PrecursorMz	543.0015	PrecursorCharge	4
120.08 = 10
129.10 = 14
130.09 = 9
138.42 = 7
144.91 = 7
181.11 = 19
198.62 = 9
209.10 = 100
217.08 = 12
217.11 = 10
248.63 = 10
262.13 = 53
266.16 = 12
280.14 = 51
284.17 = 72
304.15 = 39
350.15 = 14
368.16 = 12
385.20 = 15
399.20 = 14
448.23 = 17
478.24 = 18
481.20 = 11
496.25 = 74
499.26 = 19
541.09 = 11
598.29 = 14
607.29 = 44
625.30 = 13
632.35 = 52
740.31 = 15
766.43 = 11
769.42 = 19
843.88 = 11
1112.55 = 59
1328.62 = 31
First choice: HAAPALAHIDDTDTDEPDHK (0.99)
Formula: C91H137N27O35; Explained intensity: 89%; Bond coverage: 14 of 19; Protein match: RING-type E3 ubiquitin transferase (LOC113504533, A0A7E5WPM6); Protein's organism: Trichoplusia ni; Precursor neutral mass: 2167.977 Da; Order not shown by the fragments: H1-A2, P4-A5, L6-A7, I9-D10, H19-K20
Identified fragments:
284.17: y(2)
399.20: y(3)
496.25: y(4)
248.63: y(4)^2
625.30: y(5)
740.31: y(6)
209.10: b(2)
280.14: b(3)
448.23: b(5)
632.35: b(7)
769.42: b(8)
385.20: b(8)^2
499.26: b(10)^2
1112.55: b(11)
607.29: b(12)^2
1328.62: b(13)
129.10: y(1)-18
130.09: y(1)-17
266.16: y(2)-18
478.24: y(4)-18
304.15: y(5)-18^2
262.13: b(3)-18
598.29: b(12)-18^2
181.11: a(2)
350.15: internal PDH
481.20: internal HIDD

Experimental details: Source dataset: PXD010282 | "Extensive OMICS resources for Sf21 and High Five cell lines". Organisms in this study: Spodoptera frugiperda and Trichoplusia ni. Recorded for this sample: strain: High Five; material: cells; extract: tryptic peptides, high pH reversed-phase prefractionated; method: MaxQuant Andromeda peak list, HCD FTMS. Protein cleavage by trypsin. Processing: isotope clusters collapsed and converted to charge 1; other peaks left as measured.